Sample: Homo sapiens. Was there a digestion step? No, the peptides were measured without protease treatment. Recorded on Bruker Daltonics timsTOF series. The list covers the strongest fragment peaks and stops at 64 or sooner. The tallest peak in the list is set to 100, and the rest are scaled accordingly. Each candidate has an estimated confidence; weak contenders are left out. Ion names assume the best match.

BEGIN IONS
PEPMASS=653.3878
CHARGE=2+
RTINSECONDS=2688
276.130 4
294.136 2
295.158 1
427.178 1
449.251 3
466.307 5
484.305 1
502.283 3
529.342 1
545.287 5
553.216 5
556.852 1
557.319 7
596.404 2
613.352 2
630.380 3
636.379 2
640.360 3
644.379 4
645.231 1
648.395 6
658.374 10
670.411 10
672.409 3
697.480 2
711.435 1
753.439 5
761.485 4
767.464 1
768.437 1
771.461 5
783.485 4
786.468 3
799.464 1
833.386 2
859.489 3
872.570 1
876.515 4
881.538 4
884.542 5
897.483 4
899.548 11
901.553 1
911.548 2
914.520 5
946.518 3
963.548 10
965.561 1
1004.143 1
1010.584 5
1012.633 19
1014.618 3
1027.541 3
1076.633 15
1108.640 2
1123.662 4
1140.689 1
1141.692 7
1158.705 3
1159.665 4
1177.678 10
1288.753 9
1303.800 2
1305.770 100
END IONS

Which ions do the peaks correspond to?
648.395 is y5; 761.485 is y6; 876.515 is y7; 963.548 is y8; 1076.633 is y9; 1177.678 is y10; 545.287 is b5; 658.374 is b6; 786.468 is b7; 899.548 is b8; 1012.633 is b9; 1140.689 is b10; 276.130 is y2-H2O; 859.489 is y7-NH3; 946.518 is y8-NH3; 1159.665 is y10-H2O; 640.360 is b6-H2O; 881.538 is b8-H2O; 1123.662 is b10-NH3; 630.380 is a6; 644.379 is prec-H2O++; 1305.770 is prec

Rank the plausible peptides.
KTLSDIKLLQF [99%]

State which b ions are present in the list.
b5, b6, b7, b8, b9 and b10.

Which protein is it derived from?
Fucose-1-phosphate guanylyltransferase (FPGT, O14772), residues 495 to 505.